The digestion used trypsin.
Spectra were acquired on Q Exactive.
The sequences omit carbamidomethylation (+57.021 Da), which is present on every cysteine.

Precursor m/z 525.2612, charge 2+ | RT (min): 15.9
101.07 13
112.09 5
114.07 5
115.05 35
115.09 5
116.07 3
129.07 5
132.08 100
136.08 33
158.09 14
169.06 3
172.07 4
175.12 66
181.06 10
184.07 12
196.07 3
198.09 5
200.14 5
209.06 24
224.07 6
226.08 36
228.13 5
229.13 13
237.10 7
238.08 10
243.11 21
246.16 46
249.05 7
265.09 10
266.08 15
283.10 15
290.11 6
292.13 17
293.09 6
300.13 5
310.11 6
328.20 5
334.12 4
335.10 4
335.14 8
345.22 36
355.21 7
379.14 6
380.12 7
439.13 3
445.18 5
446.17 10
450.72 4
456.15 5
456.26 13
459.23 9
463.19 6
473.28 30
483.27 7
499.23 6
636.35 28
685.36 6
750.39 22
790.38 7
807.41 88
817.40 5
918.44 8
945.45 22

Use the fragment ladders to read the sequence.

With m/z 525.2612 and charge 2+, the precursor has a neutral mass of 1048.508 Da.

y series, C-terminal end first, starting from the mass of water plus a proton (19.018):
y1 175.12: +156.10 = R
y2 246.16: +71.04 = A
y3 345.22: +99.06 = V
y4 473.28: +128.06 = Q
y5 636.35: +163.07 = Y
y6 750.39: +114.04 = N
y7 807.41: +57.02 = G
Delta mass, final y ion to intact peptide (MH+): 242.11 = a gap, perhaps N + Q

Here is the b series, read from the N-terminus and starting from a proton (1.007):
b2 243.11: +242.10 = a gap, perhaps N + Q
b3 300.13: +57.02 = G

So far the sequence reads [242.10]GNYQVAR, with masses in place of the unread parts.

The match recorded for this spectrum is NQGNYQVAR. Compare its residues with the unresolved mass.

NQ weighs 242.102, for the gap of 242.10.
Whole peptide: calculated 1048.505 Da, measured 1048.508.

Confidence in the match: 99%
Matched peaks:
imm Q	101.07
imm R-NH3	112.09
imm Y	136.08
y1-NH3	158.09
internal GN	172.07
y1	175.12
internal QV-CO	200.14
b2-NH3	226.08
internal QV	228.13
y2-NH3	229.13
b2	243.11
y2	246.16
b3-NH3	283.10
internal YQ	292.13
b3	300.13
y3-NH3	328.20
internal GNY	335.14
y3	345.22
y4-NH3	456.26
internal QGNY	463.19
y4	473.28
y5	636.35
y6	750.39
y7-NH3	790.38
y7	807.41
y8-NH3	918.44